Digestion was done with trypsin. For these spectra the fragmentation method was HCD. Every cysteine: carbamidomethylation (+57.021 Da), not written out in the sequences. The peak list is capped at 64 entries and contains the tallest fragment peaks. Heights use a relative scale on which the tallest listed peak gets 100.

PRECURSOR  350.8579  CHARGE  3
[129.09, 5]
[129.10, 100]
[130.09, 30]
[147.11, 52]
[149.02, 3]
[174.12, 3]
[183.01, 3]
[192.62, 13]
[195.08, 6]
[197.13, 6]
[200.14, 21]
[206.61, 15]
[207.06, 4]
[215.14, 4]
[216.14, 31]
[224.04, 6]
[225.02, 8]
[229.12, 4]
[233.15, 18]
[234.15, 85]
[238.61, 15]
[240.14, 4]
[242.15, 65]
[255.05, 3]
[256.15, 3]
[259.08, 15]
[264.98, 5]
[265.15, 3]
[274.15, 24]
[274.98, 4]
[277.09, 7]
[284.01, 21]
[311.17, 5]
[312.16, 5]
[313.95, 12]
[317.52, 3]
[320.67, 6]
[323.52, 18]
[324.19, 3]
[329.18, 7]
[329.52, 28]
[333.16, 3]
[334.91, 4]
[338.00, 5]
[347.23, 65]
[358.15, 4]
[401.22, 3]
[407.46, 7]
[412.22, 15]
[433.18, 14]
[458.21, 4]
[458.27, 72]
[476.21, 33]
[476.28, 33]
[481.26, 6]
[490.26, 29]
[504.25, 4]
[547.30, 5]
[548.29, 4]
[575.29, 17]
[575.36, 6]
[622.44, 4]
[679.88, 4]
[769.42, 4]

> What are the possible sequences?
AKEM(+15.99)VELSK (confidence 0.99)

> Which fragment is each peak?
- y1-H2O+, 129.10
- y2+, 234.15
- y4-H2O+, 458.27
- y3+, 347.23
- y1+, 147.11
- y2-H2O+, 216.14
- y1-NH3+, 130.09
- y8++, 490.26
- prec-CH4SO+++, 329.52
- b2+, 200.14
- b5+, 575.29
- internal EM(+15.99)-H2O, 259.08
- b4-CH4SO+, 412.22
- b4++, 238.61
- b3+, 329.18
- internal EM(+15.99), 277.09
- y8-H2O++, 481.26
- b3-NH3+, 312.16
- b3-H2O+, 311.17
- a5+, 547.30
- b4-H2O+, 458.21
- internal KEM(+15.99)V, 504.25
- internal VE, 229.12
- y3++, 174.12

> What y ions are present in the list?
y1, y2, y3 and y8.

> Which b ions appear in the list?
b2, b3, b4 and b5.

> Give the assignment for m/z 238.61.
That peak, m/z 238.61, is b4++: the first 4 residues (AKEM), charge 2+.

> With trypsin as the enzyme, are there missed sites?
Missed after K2; count 1.